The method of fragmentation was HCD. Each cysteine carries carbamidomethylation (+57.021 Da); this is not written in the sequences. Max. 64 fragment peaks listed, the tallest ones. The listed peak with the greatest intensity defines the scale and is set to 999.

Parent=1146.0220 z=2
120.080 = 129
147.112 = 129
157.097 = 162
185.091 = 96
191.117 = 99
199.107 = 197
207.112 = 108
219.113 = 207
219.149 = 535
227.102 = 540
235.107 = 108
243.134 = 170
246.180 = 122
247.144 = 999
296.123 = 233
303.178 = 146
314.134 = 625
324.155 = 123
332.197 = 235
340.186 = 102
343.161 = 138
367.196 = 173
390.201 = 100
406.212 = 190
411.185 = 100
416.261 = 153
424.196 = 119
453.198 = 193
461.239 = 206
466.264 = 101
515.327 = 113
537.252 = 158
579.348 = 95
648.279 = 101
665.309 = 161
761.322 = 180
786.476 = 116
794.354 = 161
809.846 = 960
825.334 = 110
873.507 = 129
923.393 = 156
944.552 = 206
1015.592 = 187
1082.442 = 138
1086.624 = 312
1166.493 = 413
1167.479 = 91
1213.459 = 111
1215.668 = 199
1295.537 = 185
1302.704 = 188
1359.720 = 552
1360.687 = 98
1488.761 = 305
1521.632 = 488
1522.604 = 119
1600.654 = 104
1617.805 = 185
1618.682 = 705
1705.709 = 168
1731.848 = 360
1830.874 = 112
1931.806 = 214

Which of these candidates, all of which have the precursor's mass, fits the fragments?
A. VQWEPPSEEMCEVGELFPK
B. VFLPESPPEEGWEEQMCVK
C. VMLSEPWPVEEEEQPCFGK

VFLPESPPEEGWEEQMCVK, labeled B. Looking at matched b and y ions, we get 1 for A, 16 for B and 1 for C.

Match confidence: 0.99
What each peak is:
120.08  imm F
147.11  y_1
157.10  SP-CO internal
185.09  SP internal
199.11  PE-CO internal
219.15  a_2
227.10  PE internal
246.18  y_2
247.14  b_2
296.12  PES-H2O internal
314.13  PES internal
324.16  PPE internal
340.19  LPE internal
406.21  y_3
411.19  PESP internal
453.20  PPEE internal
537.25  y_4
665.31  y_5
761.32  y_12²⁺
794.35  y_6
809.85  y_13²⁺
923.39  y_7
1166.49  y_9
1295.54  y_10
1521.63  y_12
1618.68  y_13
1705.71  y_14
1931.81  y_16